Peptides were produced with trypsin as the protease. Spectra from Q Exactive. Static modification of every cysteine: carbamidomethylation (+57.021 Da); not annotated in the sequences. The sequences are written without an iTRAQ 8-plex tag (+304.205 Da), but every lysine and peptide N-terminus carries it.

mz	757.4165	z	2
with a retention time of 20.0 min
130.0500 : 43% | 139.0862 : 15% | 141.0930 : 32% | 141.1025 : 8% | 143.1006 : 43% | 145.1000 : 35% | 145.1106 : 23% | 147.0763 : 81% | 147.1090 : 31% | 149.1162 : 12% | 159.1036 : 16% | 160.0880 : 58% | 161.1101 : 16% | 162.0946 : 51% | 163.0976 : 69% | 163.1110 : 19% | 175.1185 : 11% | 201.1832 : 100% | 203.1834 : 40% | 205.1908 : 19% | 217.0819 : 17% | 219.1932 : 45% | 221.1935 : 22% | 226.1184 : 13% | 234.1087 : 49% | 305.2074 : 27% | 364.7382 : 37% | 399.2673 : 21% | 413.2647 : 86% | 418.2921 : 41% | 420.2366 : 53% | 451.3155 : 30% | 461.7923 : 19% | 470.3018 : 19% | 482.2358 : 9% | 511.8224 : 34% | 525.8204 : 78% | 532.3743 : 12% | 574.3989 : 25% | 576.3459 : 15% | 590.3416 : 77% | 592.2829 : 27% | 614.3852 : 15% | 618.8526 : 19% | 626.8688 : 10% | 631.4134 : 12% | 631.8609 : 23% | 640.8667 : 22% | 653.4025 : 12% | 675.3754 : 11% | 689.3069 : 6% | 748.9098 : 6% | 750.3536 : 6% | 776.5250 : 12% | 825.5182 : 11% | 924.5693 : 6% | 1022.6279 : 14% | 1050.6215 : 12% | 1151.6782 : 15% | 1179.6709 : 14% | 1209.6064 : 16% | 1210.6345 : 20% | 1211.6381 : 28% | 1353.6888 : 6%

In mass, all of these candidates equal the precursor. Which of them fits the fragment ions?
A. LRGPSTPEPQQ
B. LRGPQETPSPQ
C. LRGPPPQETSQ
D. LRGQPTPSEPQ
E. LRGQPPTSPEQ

(C)
In terms of matched b and y ions, the counts are 4 for A, 4 for B, 14 for C, 4 for D and 4 for E.

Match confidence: 99%
Peaks accounted for: 130.0500 y1-NH3 | 147.0763 y1 | 217.0819 y2-NH3 | 234.1087 y2 | 413.2647 b5^2 | 418.2921 b1 | 461.7923 b6^2 | 525.8204 b7^2 | 574.3989 b2 | 590.3416 b8^2 | 614.3852 b3-NH3 | 631.4134 b3 | 631.8609 b9-H2O^2 | 640.8667 b9^2 | 675.3754 b10-H2O^2 | 689.3069 y6 | 748.9098 p-NH3^2 | 825.5182 b5 | 1050.6215 b7 | 1151.6782 a8 | 1179.6709 b8